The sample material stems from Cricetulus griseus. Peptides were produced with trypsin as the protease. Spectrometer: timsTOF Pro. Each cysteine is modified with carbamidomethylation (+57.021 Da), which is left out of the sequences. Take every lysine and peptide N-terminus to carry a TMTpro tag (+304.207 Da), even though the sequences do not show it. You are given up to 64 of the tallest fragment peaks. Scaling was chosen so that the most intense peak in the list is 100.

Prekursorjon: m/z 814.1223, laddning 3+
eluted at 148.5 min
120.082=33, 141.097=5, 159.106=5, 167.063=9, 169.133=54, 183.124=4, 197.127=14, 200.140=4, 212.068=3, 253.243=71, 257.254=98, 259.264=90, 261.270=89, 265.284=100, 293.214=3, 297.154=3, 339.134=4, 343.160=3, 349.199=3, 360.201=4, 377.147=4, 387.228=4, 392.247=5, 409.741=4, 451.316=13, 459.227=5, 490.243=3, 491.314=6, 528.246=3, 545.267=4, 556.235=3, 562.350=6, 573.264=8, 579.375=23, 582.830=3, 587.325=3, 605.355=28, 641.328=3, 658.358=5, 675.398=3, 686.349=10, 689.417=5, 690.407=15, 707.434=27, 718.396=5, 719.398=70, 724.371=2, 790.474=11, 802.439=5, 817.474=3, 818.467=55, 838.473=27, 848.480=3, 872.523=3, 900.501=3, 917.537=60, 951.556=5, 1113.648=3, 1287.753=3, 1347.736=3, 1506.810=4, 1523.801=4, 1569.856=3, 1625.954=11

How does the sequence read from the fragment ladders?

The precursor sits at m/z 814.1223 with charge 3+, so the neutral mass is 2439.345 Da.

y series, C-terminal residue first, counted from water plus a proton (19.018):
y1 451.316: +432.298 = K(+304.21)
y2 579.375: +128.059 = Q
y3 707.434: +128.059 = Q
y4 838.473: +131.039 = M
y5 951.556: +113.083 = L/I
y ion 1523.801: +572.245 = an unresolved gap
From the last y ion to the whole peptide (MH+): 916.55 = an unresolved gap

b series, read from the N-terminus, beginning at a proton (1.007):
b1 392.247: +391.240 = S with the terminal +304.21
b2 491.314: +99.067 = V
b3 605.355: +114.041 = N
b4 719.398: +114.043 = N
b5 818.467: +99.069 = V
b6 917.537: +99.070 = V
b8 1113.648: +196.111 = a gap, perhaps P + V

From b 1113.648, y 951.556 and the neutral mass: 376.16 = an unresolved gap

From these steps alone: SVNNVV<196.111><376.16>LMQQK. Read L as L or I.

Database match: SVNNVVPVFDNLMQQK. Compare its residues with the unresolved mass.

The gap of 196.111 is PV, calculated 196.121.
The gap of 376.16 is FDN, calculated 376.138.
The whole peptide comes to 2439.344 Da, against 2439.345 measured.

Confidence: secure, 99%
Interpreted peaks: 451.316: y1 +K; 579.375: y2 +Q; 707.434: y3 +Q; 838.473: y4 +M; 951.556: y5 +L; 1523.801: y10; 392.247: b1 +S; 491.314: b2 +V; 605.355: b3 +N; 719.398: b4 +N; 818.467: b5 +V; 917.537: b6 +V; 1113.648: b8 +PV; 562.350: y2-NH3; 690.407: y3-NH3; 900.501: b6-NH3; 790.474: a5; 343.160: DNL internal; 377.147: FDN internal; 573.264: PVFDN internal; 686.349: PVFDNL internal; 120.082: imm F